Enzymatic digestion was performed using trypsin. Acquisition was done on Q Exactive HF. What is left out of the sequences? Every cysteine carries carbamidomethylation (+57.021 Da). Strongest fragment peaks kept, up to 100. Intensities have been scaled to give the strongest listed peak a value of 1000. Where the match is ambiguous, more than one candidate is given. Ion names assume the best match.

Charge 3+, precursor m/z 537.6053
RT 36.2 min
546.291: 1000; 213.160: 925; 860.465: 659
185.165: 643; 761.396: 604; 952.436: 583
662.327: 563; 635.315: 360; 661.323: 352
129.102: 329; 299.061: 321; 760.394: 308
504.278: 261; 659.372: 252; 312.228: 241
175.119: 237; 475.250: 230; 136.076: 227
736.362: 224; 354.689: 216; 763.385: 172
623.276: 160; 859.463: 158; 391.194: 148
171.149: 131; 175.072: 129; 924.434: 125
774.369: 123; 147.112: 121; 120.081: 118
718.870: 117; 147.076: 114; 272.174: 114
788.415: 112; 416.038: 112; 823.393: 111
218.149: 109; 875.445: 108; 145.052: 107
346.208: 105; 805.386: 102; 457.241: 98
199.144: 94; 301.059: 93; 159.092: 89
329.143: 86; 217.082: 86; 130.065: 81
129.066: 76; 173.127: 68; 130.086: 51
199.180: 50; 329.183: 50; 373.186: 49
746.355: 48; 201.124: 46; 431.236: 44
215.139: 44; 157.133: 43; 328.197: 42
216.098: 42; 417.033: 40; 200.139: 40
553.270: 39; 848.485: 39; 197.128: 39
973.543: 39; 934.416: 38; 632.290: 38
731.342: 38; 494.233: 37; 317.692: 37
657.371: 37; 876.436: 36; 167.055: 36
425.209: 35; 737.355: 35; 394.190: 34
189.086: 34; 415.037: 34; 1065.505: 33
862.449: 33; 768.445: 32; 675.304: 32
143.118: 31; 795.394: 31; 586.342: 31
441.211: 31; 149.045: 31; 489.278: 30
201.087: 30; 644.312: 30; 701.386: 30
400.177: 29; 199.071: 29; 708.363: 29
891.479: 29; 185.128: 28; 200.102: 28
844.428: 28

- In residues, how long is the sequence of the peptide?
  Residue count: 14.

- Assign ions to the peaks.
  y1 +K (147.11) | y2 +A (218.15) | y3 +Q (346.21) | y4 +E (475.25) | y5 +A (546.29) | y6 +I (659.37) | y7 +E (788.42) | y8 +S (875.45) | y12 2+ (718.87) | b2 +SS (175.07) | b4 +YR (494.23) | b5 +E (623.28) | b6 +L (736.36) | b7 +S (823.39) | b8 +E (952.44) | y1-H2O (129.10) | y1-NH3 (130.09) | y2-H2O (200.14) | y2-NH3 (201.12) | y3-H2O (328.20) | y3-NH3 (329.18) | y4-H2O (457.24) | b7-H2O (805.39) | b8-H2O (934.42) | a2 (147.08) | a6 (708.36) | a7 (795.39) | a8 (924.43) | int AEQ (329.14) | Imm-Y (136.08)

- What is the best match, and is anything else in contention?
  SSYRELSEIAEQAK
Probability correct: 0.99
Next best: none close
Another precursor seems to contribute: VLVVDGGGSLR, charge 2, m/z 536.31; its peaks: y1 (175.12) | b2 (213.16) | b3 (312.23) | y5 (489.28) | y7 (661.32) | y8 (760.39) | y9 (859.46)